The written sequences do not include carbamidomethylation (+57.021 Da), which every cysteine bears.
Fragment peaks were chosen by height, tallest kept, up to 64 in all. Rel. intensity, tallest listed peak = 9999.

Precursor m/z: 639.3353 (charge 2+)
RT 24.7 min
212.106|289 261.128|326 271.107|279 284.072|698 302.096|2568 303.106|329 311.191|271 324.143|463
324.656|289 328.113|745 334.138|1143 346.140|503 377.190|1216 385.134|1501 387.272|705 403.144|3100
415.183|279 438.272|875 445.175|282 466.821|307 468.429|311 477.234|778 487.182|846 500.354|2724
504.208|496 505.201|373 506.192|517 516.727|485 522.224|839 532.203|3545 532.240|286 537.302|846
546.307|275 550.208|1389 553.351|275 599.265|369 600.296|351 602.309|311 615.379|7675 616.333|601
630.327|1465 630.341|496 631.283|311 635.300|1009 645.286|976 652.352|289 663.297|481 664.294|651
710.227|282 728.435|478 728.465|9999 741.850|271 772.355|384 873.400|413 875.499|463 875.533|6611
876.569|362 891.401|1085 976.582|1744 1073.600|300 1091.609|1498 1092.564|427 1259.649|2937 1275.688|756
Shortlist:
#1 GEDTFLDLIVR (90%)
PTMs: none; Chemical formula: C57H92N14O19; Error: -8.0 ppm; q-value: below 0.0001
Assignments: 387.272 [y3] | 500.354 [y4] | 615.379 [y5] | 728.465 [y6] | 875.533 [y7] | 438.272 [y7++] | 976.582 [y8] | 1091.609 [y9] | 546.307 [y9++] | 302.096 [b3] | 403.144 [b4] | 550.208 [b5] | 663.297 [b6] | 891.401 [b8] | 1073.600 [y9-H2O] | 537.302 [y9-H2O++] | 602.309 [y10-NH3++] | 385.134 [b4-H2O] | 532.203 [b5-H2O] | 645.286 [b6-H2O] | 873.400 [b8-H2O] | 635.300 [a6] | 630.341 [precursor-H2O++] | 477.234 [int. DTFL]

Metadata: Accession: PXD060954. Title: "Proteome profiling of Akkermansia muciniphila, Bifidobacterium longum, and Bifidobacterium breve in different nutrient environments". Derived from Akkermansia muciniphila ATCC BAA-835. Recorded for this sample: strain: ATCC BAA-835; treatment: monoculture; medium: BHI base medium; material: cell pellet; time: 24 h. For digestion, trypsin was used. The mass spectrometer used for acquisition was timsTOF Pro.